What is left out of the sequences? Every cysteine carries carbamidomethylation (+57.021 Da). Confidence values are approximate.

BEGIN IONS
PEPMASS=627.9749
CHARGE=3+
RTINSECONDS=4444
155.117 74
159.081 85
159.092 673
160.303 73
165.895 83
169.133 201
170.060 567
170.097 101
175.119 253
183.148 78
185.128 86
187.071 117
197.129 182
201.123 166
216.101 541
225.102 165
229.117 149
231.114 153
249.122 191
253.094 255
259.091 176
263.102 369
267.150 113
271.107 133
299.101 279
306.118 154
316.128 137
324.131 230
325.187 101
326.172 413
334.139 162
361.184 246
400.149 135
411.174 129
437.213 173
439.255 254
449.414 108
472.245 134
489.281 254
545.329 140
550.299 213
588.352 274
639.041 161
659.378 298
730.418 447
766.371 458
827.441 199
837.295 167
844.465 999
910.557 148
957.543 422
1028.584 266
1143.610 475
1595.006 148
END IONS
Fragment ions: 159.092 = imm. W; 175.119 = y1; 316.128 = b2; 334.139 = FDA internal; 361.184 = y3; 472.245 = y4-NH3; 489.281 = y4; 588.352 = y5; 659.378 = y6; 730.418 = y7; 827.441 = y8-NH3; 844.465 = y8; 957.543 = y9; 1028.584 = y10; 1143.610 = y11
Ranked matches:
- WEEFFDALNAAVKGER (confidence 99%)
Chemical formula: C86H124N22O26 | Calculated mass: 1880.9057 Da | Mass error: -1.5 ppm | Backbone bonds with an ion: 11 of 15 | Taxon: Madurella mycetomatis | Residues whose order the peaks leave open: W1-E2, E3-F5, G14-E15

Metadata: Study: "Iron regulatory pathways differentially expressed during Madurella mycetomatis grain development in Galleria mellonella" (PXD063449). This one is from Madurella mycetomatis. Madurella mycetomatis grain formation was studied in a Galleria mellonella larval infection model by transcriptomics. Sample details: strain: MM55; material: mycelia; treatment: iron limitation; time: 7 days; medium: iron-deplete yeast nitrogen base with glucose and glutamine, pH 6.5; extract: SDS lysate, FASP tryptic digest. Digest: trypsin. Data were collected with HCD fragmentation on Q Exactive.